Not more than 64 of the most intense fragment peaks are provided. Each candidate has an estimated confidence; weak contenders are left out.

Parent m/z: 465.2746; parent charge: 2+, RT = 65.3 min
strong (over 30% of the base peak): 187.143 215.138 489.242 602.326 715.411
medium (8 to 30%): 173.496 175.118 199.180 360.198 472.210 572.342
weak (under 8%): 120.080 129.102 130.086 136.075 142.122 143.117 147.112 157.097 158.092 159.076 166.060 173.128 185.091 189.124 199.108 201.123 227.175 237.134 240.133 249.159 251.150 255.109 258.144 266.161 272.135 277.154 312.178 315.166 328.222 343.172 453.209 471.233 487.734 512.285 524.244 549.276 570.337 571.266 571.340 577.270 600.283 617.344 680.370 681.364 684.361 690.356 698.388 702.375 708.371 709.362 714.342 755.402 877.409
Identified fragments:
y1 +R	175.118
y3 +AN	360.198
y4 +E	489.242
y5 +I	602.326
y6 +L	715.411
b2 +TI	215.138
b3 +L	328.222
y1-NH3	158.092
y2-NH3	272.135
y3-NH3	343.172
y4-H2O	471.233
y4-NH3	472.210
y6-NH3	698.388
a2	187.143
internal-IL-CO	199.180
internal-IL	227.175
Candidates:
* TILIEANR, firm
Precursor error: +0.5 ppm
Intensity explained: 70%
Cleavages seen: 5 of 7
Measured neutral mass: 928.535 Da
Order not fixed by the main ion series: T1-I2, A6-N7

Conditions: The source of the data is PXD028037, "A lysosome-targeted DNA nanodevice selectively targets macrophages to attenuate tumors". The sample analysed here came from Mus musculus. The protease here was trypsin. Spectra were acquired by HCD fragmentation; the instrument was Orbitrap Fusion Lumos.